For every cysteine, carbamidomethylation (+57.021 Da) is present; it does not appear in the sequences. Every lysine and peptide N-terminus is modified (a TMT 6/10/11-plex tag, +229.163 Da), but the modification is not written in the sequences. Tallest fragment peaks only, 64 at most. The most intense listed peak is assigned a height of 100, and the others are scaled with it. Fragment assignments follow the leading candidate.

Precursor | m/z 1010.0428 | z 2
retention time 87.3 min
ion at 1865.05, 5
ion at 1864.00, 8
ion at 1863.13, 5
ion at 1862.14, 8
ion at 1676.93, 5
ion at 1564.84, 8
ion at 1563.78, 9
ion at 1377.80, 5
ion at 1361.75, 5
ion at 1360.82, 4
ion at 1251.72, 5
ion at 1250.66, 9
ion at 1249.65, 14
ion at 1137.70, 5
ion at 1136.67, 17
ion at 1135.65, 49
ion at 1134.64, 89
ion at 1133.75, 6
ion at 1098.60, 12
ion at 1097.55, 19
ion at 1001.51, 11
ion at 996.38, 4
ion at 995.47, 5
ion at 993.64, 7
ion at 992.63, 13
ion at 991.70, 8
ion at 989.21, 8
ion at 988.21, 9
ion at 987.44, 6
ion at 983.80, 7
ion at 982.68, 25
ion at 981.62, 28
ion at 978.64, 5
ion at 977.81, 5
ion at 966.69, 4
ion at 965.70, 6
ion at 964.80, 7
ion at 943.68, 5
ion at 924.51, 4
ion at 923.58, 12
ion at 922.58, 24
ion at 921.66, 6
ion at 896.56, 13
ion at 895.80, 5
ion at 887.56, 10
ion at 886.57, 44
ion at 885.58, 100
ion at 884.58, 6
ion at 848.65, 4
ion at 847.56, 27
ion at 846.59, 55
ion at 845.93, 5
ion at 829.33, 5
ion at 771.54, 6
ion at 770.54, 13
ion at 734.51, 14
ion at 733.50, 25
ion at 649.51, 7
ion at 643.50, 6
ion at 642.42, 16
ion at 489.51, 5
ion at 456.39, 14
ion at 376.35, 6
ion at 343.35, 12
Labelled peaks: 376.35 -> y1, 489.51 -> y2, 649.51 -> y3, 922.58 -> y5, 1134.64 -> y7, 1249.65 -> y8, 1377.80 -> y9, 1563.78 -> y10, 1676.93 -> y11, 343.35 -> b1, 456.39 -> b2, 642.42 -> b3, 770.54 -> b4, 885.58 -> b5, 1097.55 -> b7, 1360.82 -> y9-NH3, 643.50 -> b3 isotope, 771.54 -> b4 isotope, 886.57 -> b5 isotope, 923.58 -> y5 isotope, 1098.60 -> b7 isotope, 1135.65 -> y7 isotope, 1250.66 -> y8 isotope, 1564.84 -> y10 isotope
Proposed sequence: LLWQDPDCLCLK
Estimated confidence: 99%
Formula: C85[13C]8H149N19[15N]2O24S2
Calculated monoisotopic mass: 2018.0735 Da
Bonds covered: 9 of 11
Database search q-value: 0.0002
Observed mass: 2018.071 Da
Order not fixed by the main ion series: P6-D7, C8-L9

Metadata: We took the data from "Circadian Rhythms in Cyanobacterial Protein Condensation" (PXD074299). organism=Synechococcus elongatus PCC 7942 = FACHB-805. Enzymatic digestion was performed using trypsin. MS instrument: Orbitrap Fusion Lumos | fragmentation: CID. Fragment m/z values are accurate only to about 0.5.